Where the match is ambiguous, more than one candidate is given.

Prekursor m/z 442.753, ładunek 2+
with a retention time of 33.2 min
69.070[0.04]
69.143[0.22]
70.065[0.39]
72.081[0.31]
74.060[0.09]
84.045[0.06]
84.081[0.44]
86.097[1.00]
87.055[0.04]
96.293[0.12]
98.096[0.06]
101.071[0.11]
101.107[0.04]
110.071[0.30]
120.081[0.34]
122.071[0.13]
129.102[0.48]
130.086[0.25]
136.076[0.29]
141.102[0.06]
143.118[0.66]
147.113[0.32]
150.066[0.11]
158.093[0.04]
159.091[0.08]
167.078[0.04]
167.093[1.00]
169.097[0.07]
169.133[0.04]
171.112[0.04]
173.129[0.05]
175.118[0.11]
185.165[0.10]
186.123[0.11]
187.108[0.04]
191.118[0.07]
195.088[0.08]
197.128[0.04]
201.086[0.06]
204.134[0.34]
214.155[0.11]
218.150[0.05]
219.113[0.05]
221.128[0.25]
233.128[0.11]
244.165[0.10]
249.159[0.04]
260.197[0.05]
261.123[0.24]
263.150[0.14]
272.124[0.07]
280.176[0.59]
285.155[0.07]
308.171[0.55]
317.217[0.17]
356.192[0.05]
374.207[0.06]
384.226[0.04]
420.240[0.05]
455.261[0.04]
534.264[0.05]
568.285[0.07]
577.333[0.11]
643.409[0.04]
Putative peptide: [Carbamidomethyl]-HLPYIGK
Match probability: 50%
Not ruled out: H[Carbamidomethyl]LPYIGK (prob. 35%)
These differ only in where the modification sits.
Source protein: Hypoxanthine phosphoribosyltransferase (hpt, P0A9M2)
Residues: 166-172
Interpreted peaks, taking the likeliest candidate:
- y1, 147.113
- y2, 204.134
- y3, 317.217
- y5, 577.333
- b1, 195.088
- b2, 308.171
- b4, 568.285
- y1-H2O, 129.102
- y1-NH3, 130.086
- y2-H2O, 186.123
- y2-NH3, 187.108
- a1, 167.093
- a2, 280.176
- internal IG-CO, 143.118
- internal IG, 171.112
- internal PY-CO, 233.128
- internal PY, 261.123
- internal LPY, 374.207
- immonium P, 70.065
- immonium K-NH3, 84.081
- immonium L/I, 86.097
- immonium K, 101.107
- immonium H, 110.071
- immonium Y, 136.076

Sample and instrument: Material from Escherichia coli was analysed. The proteins were cleaved with trypsin. MS instrument: Q Exactive | fragmentation: HCD.